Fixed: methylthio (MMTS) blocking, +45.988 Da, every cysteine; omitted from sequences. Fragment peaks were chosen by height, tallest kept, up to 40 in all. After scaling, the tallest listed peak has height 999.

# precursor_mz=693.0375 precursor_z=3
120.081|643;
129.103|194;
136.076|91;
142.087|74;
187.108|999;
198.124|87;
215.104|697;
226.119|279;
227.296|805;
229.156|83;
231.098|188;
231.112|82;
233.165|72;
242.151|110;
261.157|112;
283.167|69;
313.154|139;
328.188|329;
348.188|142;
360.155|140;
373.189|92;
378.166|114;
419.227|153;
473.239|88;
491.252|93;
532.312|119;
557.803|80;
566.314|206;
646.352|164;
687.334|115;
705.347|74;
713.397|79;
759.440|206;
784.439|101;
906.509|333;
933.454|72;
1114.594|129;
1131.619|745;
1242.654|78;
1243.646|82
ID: DVLFTELQPQFLNLASNK
Est. probability: 99%
PTMs: none | Chemical formula: C95H149N23O29 | Calculated mass: 2076.0892 Da | Precursor mass error: +0.7 ppm | Intensity explained: 79% | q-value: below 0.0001 | Residues whose order the peaks leave open: D1-V2, F4-E6, L7-Q8, P9-Q10, N17-K18
Peaks accounted for: 120.081 -> immonium F; 129.103 -> y1-18; 187.108 -> a2; 198.124 -> internal-QP-28; 215.104 -> b2; 226.119 -> internal-QP; 231.098 -> internal-TE; 242.151 -> internal-LQ; 261.157 -> y2; 328.188 -> b3; 348.188 -> y3; 360.155 -> internal-FTE-18; 373.189 -> internal-PQF; 378.166 -> internal-FTE; 419.227 -> y4; 491.252 -> internal-LFTE; 532.312 -> y5; 557.803 -> y10-17^2; 566.314 -> y10^2; 646.352 -> y6; 687.334 -> b6-18; 705.347 -> b6; 713.397 -> internal-PQFLNL; 759.440 -> y7; 906.509 -> y8; 1114.594 -> y10-17; 1131.619 -> y10; 1242.654 -> y11-17

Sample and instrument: Species: Arabidopsis thaliana. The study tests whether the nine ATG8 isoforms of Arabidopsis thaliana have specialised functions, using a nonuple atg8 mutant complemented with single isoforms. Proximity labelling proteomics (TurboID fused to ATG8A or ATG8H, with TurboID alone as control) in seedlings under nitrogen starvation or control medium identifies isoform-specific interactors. Digestion enzyme: trypsin. MS2 spectra: HCD, acquired on Orbitrap Exploris 480.